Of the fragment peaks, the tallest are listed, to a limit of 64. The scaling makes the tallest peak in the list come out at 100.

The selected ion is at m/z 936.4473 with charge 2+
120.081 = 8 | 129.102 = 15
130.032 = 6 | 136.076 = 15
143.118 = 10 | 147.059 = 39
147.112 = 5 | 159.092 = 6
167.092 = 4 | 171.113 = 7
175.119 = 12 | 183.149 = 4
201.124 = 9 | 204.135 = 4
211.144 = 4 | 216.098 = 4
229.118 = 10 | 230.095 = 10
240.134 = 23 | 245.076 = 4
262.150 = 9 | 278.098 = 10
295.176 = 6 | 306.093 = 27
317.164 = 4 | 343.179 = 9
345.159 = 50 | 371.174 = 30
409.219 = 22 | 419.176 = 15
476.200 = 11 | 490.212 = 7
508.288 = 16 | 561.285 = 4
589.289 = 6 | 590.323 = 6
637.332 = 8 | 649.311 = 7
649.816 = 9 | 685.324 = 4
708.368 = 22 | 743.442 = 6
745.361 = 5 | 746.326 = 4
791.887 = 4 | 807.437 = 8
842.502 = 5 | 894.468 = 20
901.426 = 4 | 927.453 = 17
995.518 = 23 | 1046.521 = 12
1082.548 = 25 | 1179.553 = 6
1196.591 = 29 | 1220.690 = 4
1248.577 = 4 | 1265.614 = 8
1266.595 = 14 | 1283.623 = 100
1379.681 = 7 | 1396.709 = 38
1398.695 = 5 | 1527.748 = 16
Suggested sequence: AVC[+71.0371]MISNSTSVAEVFSR
Certainty: 0.90
Molecular formula: C78H130N22O27S2; Mass error: -6.2 ppm; Cleavages seen: 15 of 16; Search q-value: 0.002; Residues the ladder does not order: A1-V2
Peaks accounted for: 120.081 (Imm-F) | 143.118 (a2) | 171.113 (b2) | 175.119 (y1) | 201.124 (int. IS) | 229.118 (int. EV) | 262.150 (y2) | 278.098 (int. C[+71.0371]M-CO) | 306.093 (int. C[+71.0371]M) | 317.164 (a3) | 345.159 (b3) | 409.219 (y3) | 419.176 (int. C[+71.0371]MI) | 476.200 (b4) | 508.288 (y4) | 561.285 (a5) | 589.289 (b5) | 637.332 (y5) | 708.368 (y6) | 807.437 (y7) | 894.468 (y8) | 927.453 (precursor-H2O++) | 995.518 (y9) | 1082.548 (y10) | 1196.591 (y11) | 1265.614 (y12-H2O) | 1266.595 (y12-NH3) | 1283.623 (y12) | 1379.681 (y13-NH3) | 1396.709 (y13) | 1527.748 (y14)

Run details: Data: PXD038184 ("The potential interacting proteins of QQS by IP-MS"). Organism(s): Arabidopsis thaliana. The study looks for proteins that interact with QQS during Arabidopsis pollen development. Anther proteins from wild type and from plants overexpressing tagged QQS (35S:QQS-Flag or 35S:QQS-GFP) at flower stages 12-15 were immunoprecipitated with anti-Flag or GFP-Trap beads and analysed by mass spectrometry. Experimental condition: material: anthers; time: flower stage 12-15; extract: immunoprecipitate. Protein digestion was performed with trypsin. Instrument and fragmentation method: LTQ, HCD.